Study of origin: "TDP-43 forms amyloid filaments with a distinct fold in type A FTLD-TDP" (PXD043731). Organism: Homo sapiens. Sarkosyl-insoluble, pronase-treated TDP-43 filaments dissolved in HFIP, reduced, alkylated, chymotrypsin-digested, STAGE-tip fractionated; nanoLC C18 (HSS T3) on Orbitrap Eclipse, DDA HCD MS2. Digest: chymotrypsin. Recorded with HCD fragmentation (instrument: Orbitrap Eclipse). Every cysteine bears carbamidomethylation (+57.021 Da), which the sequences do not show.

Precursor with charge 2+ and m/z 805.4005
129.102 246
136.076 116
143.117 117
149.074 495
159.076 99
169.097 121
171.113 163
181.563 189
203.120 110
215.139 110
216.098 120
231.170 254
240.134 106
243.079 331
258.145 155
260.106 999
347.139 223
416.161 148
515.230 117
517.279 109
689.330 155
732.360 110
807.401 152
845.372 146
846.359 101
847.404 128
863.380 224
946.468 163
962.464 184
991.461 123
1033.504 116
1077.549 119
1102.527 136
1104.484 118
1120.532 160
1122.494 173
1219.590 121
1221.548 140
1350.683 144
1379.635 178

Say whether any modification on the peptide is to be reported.
None.

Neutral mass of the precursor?
(m/z − 1.00728) × 2 = 1608.786 Da.

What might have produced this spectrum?
MQSSVDNTKMVSAVL
Assignment confidence: 99%

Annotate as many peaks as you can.
* 143.117 = internal AV-28
* 159.076 = internal SA
* 171.113 = internal AV
* 216.098 = internal QS
* 231.170 = y2
* 240.134 = internal VSA-18
* 243.079 = b2-17
* 258.145 = internal VSA
* 260.106 = b2
* 347.139 = b3
* 416.161 = b4-18
* 515.230 = b5-18
* 991.461 = b9
* 1077.549 = y10
* 1104.484 = b10-18
* 1122.494 = b10
* 1221.548 = b11
* 1350.683 = y13
* 1379.635 = b13

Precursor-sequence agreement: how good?
Using the theoretical m/z of 805.3998, one obtains an error of +0.8 ppm.